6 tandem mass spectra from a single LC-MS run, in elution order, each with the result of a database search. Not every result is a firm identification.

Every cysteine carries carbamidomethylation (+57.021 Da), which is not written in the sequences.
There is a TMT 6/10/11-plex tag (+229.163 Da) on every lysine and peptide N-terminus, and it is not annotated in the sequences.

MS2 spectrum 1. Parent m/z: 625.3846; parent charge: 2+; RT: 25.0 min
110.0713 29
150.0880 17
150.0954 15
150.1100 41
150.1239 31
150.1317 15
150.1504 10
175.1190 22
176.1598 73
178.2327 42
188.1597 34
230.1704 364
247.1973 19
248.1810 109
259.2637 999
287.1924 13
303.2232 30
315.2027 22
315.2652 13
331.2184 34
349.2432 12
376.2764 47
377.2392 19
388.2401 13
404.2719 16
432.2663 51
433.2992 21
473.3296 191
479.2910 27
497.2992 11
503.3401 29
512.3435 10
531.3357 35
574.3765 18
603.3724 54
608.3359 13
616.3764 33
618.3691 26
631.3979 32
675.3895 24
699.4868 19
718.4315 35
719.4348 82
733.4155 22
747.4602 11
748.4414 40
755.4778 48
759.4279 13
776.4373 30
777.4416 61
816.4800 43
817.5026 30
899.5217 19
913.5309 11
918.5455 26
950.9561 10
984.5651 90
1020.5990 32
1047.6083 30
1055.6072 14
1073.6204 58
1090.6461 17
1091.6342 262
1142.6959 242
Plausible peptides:
1) TTVSGTPK selected as M+1 [almost certain, 99%]
Share of listed intensity explained: 31%
Source protein: Fe(3+)-citrate-binding protein YfmC (yfmC, O34348)
Measured neutral mass: 1248.755 Da (M+1 peak)
Peak labels:
m/z 230.17: whole tag
m/z 303.22: a1
m/z 331.22: b1
m/z 376.28: y1
m/z 404.27: a2
m/z 432.27: b2
m/z 473.33: y2
m/z 503.34: a3
m/z 531.34: b3
m/z 574.38: y3
m/z 618.37: b4
m/z 631.40: y4
m/z 675.39: b5
m/z 718.43: y5
m/z 719.43: y5 iso1
m/z 748.44: a6
m/z 776.44: b6
m/z 777.44: b6 iso1
m/z 817.50: y6
m/z 918.55: y7

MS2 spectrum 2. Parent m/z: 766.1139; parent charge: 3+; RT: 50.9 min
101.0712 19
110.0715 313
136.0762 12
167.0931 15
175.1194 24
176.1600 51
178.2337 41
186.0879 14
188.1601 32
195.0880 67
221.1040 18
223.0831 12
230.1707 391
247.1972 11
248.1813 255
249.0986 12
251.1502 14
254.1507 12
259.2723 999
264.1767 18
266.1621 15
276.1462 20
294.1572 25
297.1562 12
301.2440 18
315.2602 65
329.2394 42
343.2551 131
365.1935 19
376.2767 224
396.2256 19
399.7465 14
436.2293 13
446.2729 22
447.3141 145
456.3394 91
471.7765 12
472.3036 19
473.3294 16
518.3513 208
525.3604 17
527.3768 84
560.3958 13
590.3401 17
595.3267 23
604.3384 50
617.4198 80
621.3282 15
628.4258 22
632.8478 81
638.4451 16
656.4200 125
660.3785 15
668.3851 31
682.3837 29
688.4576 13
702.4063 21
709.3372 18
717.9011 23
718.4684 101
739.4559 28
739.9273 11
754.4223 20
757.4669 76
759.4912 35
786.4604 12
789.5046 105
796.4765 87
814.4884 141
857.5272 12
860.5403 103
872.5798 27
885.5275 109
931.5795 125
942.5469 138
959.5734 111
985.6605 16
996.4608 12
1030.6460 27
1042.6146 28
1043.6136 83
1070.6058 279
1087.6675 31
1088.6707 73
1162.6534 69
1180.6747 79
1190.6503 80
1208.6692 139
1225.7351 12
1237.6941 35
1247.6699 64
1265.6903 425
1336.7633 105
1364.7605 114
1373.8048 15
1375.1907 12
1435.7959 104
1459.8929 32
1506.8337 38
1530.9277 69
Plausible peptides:
1) IIAETGAGQHGVAAATVAAK selected as M+2 [almost certain, 99%]
Share of listed intensity explained: 54%
Source protein: Tryptophan synthase beta chain (trpB, P07600)
Measured neutral mass: 2295.320 Da (M+2 peak)
Peak labels:
m/z 101.07: imm Q
m/z 110.07: imm H
m/z 167.09: internal HG-28
m/z 186.09: internal GQ
m/z 195.09: internal HG
m/z 230.17: whole tag
m/z 294.16: internal HGV
m/z 315.26: a1
m/z 343.26: b1
m/z 365.19: internal HGVA
m/z 376.28: y1
m/z 447.31: y2
m/z 456.34: b2
m/z 518.35: y3
m/z 527.38: b3
m/z 595.33: b10-18^2
m/z 604.34: b10^2
m/z 617.42: y4
m/z 628.43: a4
m/z 632.85: b11^2
m/z 656.42: b4
m/z 668.39: y12-17^2
m/z 682.38: b12^2
m/z 717.90: b13^2
m/z 718.47: y5
m/z 739.46: b5-18
m/z 757.47: b5
m/z 789.50: y6
m/z 796.48: b6-18
m/z 814.49: b6
m/z 857.53: a7
m/z 860.54: y7
m/z 885.53: b7
m/z 931.58: y8
m/z 942.55: b8
m/z 1030.65: y9
m/z 1042.61: a9
m/z 1043.61: a9 iso1
m/z 1070.61: b9
m/z 1087.67: y10
m/z 1088.67: y10 iso1
m/z 1190.65: b10-17
m/z 1247.67: b11-17

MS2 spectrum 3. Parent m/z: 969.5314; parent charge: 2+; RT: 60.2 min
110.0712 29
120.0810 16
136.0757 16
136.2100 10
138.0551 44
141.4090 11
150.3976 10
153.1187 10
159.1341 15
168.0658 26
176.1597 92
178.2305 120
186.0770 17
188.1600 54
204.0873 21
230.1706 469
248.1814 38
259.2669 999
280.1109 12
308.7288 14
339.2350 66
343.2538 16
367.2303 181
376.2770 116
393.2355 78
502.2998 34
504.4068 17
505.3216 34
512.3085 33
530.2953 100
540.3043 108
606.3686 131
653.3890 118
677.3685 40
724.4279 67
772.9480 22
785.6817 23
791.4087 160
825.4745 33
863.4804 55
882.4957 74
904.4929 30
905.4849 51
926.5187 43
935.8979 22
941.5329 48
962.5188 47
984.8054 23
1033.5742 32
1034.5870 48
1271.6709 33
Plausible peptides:
1) HYFNIGIAADTEK selected as M+1 [almost certain, 99%]
Share of listed intensity explained: 39%
Source protein: Dihydrolipoyllysine-residue acetyltransferase component of pyruvate dehydrogenase complex (pdhC, P21883)
Measured neutral mass: 1937.048 Da (M+1 peak)
Peak labels:
m/z 110.07: imm H
m/z 120.08: imm F
m/z 136.08: imm Y
m/z 230.17: whole tag
m/z 339.24: a1
m/z 367.23: b1
m/z 376.28: y1
m/z 502.30: a2
m/z 505.32: y2
m/z 530.30: b2
m/z 606.37: y3
m/z 677.37: b3
m/z 791.41: b4
m/z 863.48: y6
m/z 904.49: b5
m/z 1033.57: y8

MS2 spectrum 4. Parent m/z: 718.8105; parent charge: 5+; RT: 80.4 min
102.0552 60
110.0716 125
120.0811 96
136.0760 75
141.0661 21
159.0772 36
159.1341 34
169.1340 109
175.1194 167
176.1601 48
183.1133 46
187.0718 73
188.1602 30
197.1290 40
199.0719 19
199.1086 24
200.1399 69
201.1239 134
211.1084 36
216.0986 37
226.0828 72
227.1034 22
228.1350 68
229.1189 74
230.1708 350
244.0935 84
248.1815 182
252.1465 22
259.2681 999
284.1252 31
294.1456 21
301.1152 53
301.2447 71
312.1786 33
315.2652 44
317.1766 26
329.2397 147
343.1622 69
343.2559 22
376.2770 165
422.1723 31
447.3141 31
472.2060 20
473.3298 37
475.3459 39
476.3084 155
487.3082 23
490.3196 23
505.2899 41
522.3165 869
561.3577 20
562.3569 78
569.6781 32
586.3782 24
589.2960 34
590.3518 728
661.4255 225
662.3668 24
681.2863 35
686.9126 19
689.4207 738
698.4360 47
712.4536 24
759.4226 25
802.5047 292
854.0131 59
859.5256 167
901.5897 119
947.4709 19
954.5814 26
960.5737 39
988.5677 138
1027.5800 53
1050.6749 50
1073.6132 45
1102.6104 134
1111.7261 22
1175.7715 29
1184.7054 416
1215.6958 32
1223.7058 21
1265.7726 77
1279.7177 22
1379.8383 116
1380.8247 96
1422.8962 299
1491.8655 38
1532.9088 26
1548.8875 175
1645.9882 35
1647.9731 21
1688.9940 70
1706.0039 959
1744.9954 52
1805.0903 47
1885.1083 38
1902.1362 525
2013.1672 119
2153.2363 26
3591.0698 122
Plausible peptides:
1) VFNVLGENIDLNEPVPADAKKDPIHR selected as M+2 [more likely than not, 70%]
2) VFNVLGENIDLN(deam)EPVPADAKKDPIHR selected as M+1 [less likely, 30%]
A deamidated peptide is hard to tell from a heavier isotope of the unmodified one.
Source protein: ATP synthase subunit beta (atpD, P37809)
Measured neutral mass: 3589.016 Da (M+2 peak)
Peak labels for the leading candidate:
m/z 102.06: imm E
m/z 110.07: imm H
m/z 120.08: imm F
m/z 159.08: internal GE-28
m/z 169.13: internal PV-28
m/z 175.12: y1
m/z 187.07: internal GE
m/z 197.13: internal PV
m/z 199.11: internal EP-28
m/z 200.14: internal NI-28
m/z 201.12: internal ID-28
m/z 216.10: internal EN-28
m/z 226.08: internal EN-18
m/z 227.10: internal EP
m/z 228.14: internal NI
m/z 229.12: internal ID
m/z 230.17: whole tag
m/z 244.09: internal EN
m/z 284.13: internal PAD
m/z 301.12: internal GEN
m/z 301.24: a1
m/z 312.18: y2
m/z 329.24: b1
m/z 343.16: internal NID
m/z 472.21: internal ENID
m/z 476.31: b2
m/z 505.29: y4-17
m/z 522.32: y4
m/z 562.36: a3
m/z 590.35: b3
m/z 661.43: a4
m/z 689.42: b4
m/z 802.50: b5
m/z 859.53: b6
m/z 901.59: internal DAKK
m/z 960.57: a7
m/z 988.57: b7
m/z 1102.61: b8
m/z 1215.70: b9
m/z 1422.90: y8
m/z 1688.99: y11-17
m/z 1706.00: y11
m/z 1805.09: y12
m/z 1885.11: y13-17
m/z 1902.14: y13
m/z 2013.17: y14-18

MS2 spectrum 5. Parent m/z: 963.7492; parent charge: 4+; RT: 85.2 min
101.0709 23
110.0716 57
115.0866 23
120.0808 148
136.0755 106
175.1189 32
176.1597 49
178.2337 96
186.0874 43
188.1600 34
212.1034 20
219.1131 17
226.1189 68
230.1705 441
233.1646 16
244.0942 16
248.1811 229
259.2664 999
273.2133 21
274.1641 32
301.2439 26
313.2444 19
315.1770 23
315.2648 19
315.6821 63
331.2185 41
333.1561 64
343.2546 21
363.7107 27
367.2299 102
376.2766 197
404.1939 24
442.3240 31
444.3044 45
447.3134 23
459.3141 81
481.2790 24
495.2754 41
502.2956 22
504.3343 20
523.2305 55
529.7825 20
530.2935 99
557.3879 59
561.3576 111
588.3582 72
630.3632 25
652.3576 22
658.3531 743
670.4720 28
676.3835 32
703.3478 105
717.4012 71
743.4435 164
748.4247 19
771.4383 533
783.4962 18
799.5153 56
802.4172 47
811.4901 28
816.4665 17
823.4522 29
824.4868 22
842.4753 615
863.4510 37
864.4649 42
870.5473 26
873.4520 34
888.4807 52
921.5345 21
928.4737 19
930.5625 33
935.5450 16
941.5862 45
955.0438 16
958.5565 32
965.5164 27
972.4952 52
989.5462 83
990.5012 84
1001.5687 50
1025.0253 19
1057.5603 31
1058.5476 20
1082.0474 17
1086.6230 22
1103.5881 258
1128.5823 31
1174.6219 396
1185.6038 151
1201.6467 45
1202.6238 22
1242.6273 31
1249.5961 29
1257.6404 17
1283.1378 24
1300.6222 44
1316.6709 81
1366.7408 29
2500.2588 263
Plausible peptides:
1) HYQIAFNAIPQIDKFQDN(deam)GYTFEEM(ox)K [about even, 55%]
2) HYQIAFNAIPQIDKFQDNGYTFEEM(ox)K selected as M+1 [less likely, 25%]
A deamidated peptide is hard to tell from a heavier isotope of the unmodified one.
Source protein: Aspartate-semialdehyde dehydrogenase (asd, Q04797)
Measured neutral mass: 3850.968 Da
Peak labels for the leading candidate:
m/z 101.07: imm Q
m/z 110.07: imm H
m/z 120.08: imm F
m/z 136.08: imm Y
m/z 186.09: internal NA
m/z 219.11: internal AF
m/z 226.12: internal PQ
m/z 230.17: whole tag
m/z 244.09: internal QD
m/z 333.16: internal AFN
m/z 367.23: b1
m/z 376.28: y1
m/z 404.19: internal AFNA
m/z 459.31: y2-64
m/z 495.28: b6^2
m/z 502.30: a2
m/z 530.29: b2
m/z 588.36: y3-64
m/z 630.36: a3
m/z 652.36: y3
m/z 658.35: b3
m/z 717.40: y4-64
m/z 743.44: a4
m/z 748.42: internal DKFQ
m/z 771.44: b4
m/z 811.49: internal PQIDK
m/z 842.48: b5
m/z 864.46: y5-64
m/z 928.47: y5
m/z 958.56: internal PQIDKF
m/z 965.52: y6-64
m/z 989.55: b6
m/z 1103.59: b7
m/z 1128.58: y7-64
m/z 1174.62: b8
m/z 1185.60: y8-64
m/z 1249.60: y8
m/z 1283.14: y17^2
m/z 1300.62: y9-64
m/z 1366.74: b10-18

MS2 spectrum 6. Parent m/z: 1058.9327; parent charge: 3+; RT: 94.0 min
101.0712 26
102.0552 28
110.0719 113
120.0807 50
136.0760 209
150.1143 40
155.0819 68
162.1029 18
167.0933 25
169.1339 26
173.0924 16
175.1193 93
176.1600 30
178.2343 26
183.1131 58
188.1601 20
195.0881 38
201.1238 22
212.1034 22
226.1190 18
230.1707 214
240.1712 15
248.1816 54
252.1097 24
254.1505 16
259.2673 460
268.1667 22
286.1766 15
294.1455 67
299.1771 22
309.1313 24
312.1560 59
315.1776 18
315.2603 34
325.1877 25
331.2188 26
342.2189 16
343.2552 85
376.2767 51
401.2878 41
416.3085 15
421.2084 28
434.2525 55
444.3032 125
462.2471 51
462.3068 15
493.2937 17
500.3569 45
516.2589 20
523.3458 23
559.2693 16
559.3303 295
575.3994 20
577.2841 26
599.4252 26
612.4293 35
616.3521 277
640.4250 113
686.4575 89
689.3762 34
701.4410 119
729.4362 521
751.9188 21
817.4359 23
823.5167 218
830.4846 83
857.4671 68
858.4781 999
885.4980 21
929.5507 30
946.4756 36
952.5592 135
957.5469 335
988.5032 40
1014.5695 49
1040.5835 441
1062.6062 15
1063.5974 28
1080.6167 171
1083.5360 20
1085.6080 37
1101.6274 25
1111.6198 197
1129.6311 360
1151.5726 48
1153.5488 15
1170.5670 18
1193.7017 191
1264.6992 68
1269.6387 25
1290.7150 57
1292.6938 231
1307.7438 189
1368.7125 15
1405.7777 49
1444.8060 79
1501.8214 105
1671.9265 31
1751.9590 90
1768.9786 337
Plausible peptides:
1) LTN(deam)GIEVTAYIPGIGHNLQEHSVVLIR selected as M+1 [highly likely, 90%]
Share of listed intensity explained: 77%
Source protein: Small ribosomal subunit protein uS12 (rpsL, P21472)
Measured neutral mass: 3173.776 Da (M+1 peak)
Peak labels:
m/z 101.07: imm Q
m/z 102.06: imm E
m/z 110.07: imm H
m/z 136.08: imm Y
m/z 155.08: internal PG
m/z 167.09: internal GH-28
m/z 173.09: internal TA
m/z 175.12: y1
m/z 183.11: internal VT-18
m/z 195.09: internal GH
m/z 201.12: internal VT
m/z 230.17: whole tag
m/z 252.11: internal HN
m/z 268.17: internal IPG
m/z 286.18: internal SVV
m/z 309.13: internal GHN
m/z 315.26: a1
m/z 325.19: internal PGIG
m/z 343.26: b1
m/z 401.29: y3
m/z 416.31: a2
m/z 444.30: b2
m/z 462.25: internal PGIGH
m/z 500.36: y4
m/z 559.33: b3
m/z 599.43: y5
m/z 616.35: b4
m/z 686.46: y6
m/z 701.44: a5
m/z 729.44: b5
m/z 823.52: y7
m/z 830.48: a6
m/z 858.48: b6
m/z 929.55: a7
m/z 952.56: y8
m/z 957.55: b7
m/z 1040.58: b8-18
m/z 1062.61: y9-18
m/z 1063.60: y9-17
m/z 1080.62: y9
m/z 1129.63: b9
m/z 1193.70: y10
m/z 1264.70: a10
m/z 1290.72: y11-17
m/z 1292.69: b10
m/z 1307.74: y11
m/z 1405.78: b11
m/z 1444.81: y12
m/z 1501.82: y13
m/z 1671.93: y15
m/z 1751.96: y16-17
m/z 1768.98: y16

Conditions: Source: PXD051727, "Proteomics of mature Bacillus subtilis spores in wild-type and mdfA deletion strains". The sample was obtained from Bacillus subtilis PY79. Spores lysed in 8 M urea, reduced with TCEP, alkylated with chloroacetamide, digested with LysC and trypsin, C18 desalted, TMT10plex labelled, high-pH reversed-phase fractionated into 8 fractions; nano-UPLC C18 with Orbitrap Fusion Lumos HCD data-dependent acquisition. Enzymatic digestion was performed using trypsin.